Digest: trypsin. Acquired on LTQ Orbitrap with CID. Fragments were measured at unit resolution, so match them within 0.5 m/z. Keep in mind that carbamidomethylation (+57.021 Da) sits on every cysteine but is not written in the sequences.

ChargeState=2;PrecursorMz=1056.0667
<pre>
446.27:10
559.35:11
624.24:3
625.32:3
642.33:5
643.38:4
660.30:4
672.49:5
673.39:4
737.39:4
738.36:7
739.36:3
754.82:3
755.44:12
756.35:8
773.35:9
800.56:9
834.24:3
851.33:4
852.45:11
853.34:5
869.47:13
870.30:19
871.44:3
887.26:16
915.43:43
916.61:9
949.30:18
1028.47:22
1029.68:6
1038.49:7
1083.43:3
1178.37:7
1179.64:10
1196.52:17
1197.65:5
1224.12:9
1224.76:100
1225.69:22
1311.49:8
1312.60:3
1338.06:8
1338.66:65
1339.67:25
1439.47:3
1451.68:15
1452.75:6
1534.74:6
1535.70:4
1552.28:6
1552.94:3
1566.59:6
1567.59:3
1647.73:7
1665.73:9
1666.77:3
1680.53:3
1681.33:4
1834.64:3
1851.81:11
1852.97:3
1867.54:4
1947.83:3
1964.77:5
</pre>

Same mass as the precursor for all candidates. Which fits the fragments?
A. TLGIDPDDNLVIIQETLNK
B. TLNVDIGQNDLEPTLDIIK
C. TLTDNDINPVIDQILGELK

Answer: C
Matching the b and y ions to the spectrum gives 3 for A, 4 for B and 23 for C.

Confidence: very high, 99%
Ion assignments:
* 446.27 = y4
* 559.35 = y5
* 642.33 = b6-H2O
* 660.30 = b6
* 672.49 = y6
* 755.44 = b7-H2O
* 773.35 = b7
* 800.56 = y7
* 869.47 = b8-H2O
* 870.30 = b8-NH3
* 871.44 = b8-NH3 isotope
* 887.26 = b8
* 915.43 = y8
* 916.61 = y8 isotope
* 949.30 = y17++
* 1028.47 = y9
* 1083.43 = b10
* 1178.37 = b11-H2O
* 1179.64 = b11-NH3
* 1196.52 = b11
* 1197.65 = b11 isotope
* 1224.76 = y11
* 1225.69 = y11 isotope
* 1311.49 = b12
* 1312.60 = b12 isotope
* 1338.66 = y12
* 1339.67 = y12 isotope
* 1439.47 = b13
* 1451.68 = y13
* 1452.75 = y13 isotope
* 1534.74 = b14-H2O
* 1552.94 = b14
* 1566.59 = y14
* 1567.59 = y14 isotope
* 1647.73 = b15-H2O
* 1665.73 = b15
* 1666.77 = b15 isotope
* 1851.81 = b17
* 1852.97 = b17 isotope
* 1947.83 = b18-NH3
* 1964.77 = b18